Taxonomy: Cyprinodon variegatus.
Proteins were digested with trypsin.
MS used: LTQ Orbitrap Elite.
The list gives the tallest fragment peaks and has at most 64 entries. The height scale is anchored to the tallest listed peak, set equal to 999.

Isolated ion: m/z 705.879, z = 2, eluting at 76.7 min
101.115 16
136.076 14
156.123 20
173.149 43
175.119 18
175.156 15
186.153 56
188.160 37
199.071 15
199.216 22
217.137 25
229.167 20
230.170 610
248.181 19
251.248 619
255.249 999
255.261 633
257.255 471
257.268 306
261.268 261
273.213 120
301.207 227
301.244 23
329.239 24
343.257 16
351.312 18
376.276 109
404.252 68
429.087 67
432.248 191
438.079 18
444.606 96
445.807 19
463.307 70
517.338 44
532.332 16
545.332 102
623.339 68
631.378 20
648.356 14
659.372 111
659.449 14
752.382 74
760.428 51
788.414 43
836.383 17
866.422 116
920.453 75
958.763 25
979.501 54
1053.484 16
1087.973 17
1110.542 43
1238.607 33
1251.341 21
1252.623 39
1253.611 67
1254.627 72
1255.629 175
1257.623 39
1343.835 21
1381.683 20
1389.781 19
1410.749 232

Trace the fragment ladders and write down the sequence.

A precursor at m/z 705.879 with charge 2+ means a neutral mass of 1409.743 Da.

y ladder, starting at 19.018 for water plus a proton, read from the C-terminus:
y1 376.276: +357.258 = K(+229.16)
y2 463.307: +87.031 = S
y3 623.339: +160.032 = C(+57.02)
y4 752.382: +129.043 = E
y5 866.422: +114.040 = N
y6 979.501: +113.079 = L/I
y7 1110.542: +131.041 = M
From the final y ion to the full peptide (MH+): 300.21 = A with the terminal +229.16

b ladder (N-terminus first), start = proton (1.007):
b1 301.207: +300.200 = A with the terminal +229.16
b2 432.248: +131.041 = M
b3 545.332: +113.084 = L/I
b4 659.372: +114.040 = N
b5 788.414: +129.042 = E
Remainder from the last b ion to MH+ minus water: 604.33 = an unassigned stretch

Match = [TMT6plex]-AMLNEC[Carbamidomethyl]SK[TMT6plex], mass (calc.) = 1409.741 Da. Caveat: nothing in these steps tells L from I.

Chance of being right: 99%
What each peak is:
- tag ion, 230.17
- a1, 273.21
- b1, 301.21
- y1, 376.28
- a2, 404.25
- b2, 432.25
- y2, 463.31
- a3, 517.34
- b3, 545.33
- y3, 623.34
- a4, 631.38
- b4, 659.37
- y4, 752.38
- b5, 788.41
- y5, 866.42
- y6, 979.50
- y7, 1110.54
- p, 1410.75